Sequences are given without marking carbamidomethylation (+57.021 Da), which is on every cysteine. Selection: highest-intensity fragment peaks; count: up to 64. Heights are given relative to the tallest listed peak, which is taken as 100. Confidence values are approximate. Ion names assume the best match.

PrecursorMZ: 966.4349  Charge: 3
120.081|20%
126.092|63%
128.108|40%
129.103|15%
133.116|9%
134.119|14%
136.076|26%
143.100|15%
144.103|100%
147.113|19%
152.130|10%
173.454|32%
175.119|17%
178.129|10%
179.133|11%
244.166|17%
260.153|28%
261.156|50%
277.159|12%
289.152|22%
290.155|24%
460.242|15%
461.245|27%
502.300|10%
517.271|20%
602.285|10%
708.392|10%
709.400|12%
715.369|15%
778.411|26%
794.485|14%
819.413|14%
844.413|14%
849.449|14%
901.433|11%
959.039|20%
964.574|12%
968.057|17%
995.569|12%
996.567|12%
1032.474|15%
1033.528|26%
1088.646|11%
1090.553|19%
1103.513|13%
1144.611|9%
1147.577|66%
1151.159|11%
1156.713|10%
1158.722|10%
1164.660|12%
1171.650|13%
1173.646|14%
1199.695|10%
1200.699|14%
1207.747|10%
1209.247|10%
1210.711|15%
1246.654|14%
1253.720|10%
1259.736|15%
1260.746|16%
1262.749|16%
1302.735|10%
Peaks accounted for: 120.081 (immonium F), 129.103 (y1-H2O), 147.113 (y1), 517.271 (y9++), 602.285 (b5), 715.369 (b6), 778.411 (y6), 844.413 (b7), 849.449 (y7), 901.433 (b8), 1032.474 (b9), 1033.528 (y9), 1090.553 (y10), 1103.513 (b10), 1147.577 (y11), 1246.654 (y12)
Best hit: LPEDFIEGMACNGGCVGGPSAFQDQIK (confidence 99%)
Mods: only the fixed ones
Formula: C123H189N33O42S3
Calculated mass: 2896.2830 Da
Share of listed intensity explained: 26%
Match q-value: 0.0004
Measured neutral mass: 2896.283 Da
Order not fixed by the main ion series: L1-F5, C11-C15, P19-S20, F22-I26

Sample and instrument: The sample: organism: mouse cecal microbiota; treatment: 100% U-13C glucose labelling; medium: deoxygenated M9 medium with 0.3 g/L sodium thioglycolate; setting: anaerobic incubation. Proteins were proteolysed with trypsin. These are HCD spectra acquired on Orbitrap Fusion Lumos.